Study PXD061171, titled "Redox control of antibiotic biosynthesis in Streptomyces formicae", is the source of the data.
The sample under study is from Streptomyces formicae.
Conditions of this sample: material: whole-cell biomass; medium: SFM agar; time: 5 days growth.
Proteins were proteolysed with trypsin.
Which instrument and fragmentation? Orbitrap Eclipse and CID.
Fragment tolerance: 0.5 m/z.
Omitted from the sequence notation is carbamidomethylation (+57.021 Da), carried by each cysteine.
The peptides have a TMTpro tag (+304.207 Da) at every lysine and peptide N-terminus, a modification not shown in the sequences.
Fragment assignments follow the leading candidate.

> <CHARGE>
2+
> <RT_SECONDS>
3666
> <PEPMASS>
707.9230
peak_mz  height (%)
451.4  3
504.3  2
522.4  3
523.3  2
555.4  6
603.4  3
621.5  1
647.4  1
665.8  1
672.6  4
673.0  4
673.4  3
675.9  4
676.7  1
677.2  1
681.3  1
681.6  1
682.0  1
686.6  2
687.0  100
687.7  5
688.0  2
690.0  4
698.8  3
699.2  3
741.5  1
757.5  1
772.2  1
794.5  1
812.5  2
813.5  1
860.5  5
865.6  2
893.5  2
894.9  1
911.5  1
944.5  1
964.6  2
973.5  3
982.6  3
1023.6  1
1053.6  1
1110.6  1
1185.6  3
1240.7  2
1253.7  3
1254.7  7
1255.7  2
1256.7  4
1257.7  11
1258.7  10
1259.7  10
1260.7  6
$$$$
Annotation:
- 555.4: y5
- 603.4: b4
- 698.8: precursor-H2O++
- 860.5: b7
- 893.5: y9-H2O
- 964.6: y10-H2O
- 973.5: b8
- 982.6: y10
- 1240.7: b11
Matches:
  GAAVAGELPVAR: strong, 90%
Mods: only the fixed ones
Formula: C56[13C]7H108N16[15N]2O18
Explained intensity: 11%
Backbone bonds with an ion: 5 of 11
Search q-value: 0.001
Source protein: Probable replication restart protein PriA (priA, A0A291Q3T6)
Residues whose order the peaks leave open: G1-A2, A3-V4, A5-E7, P9-A11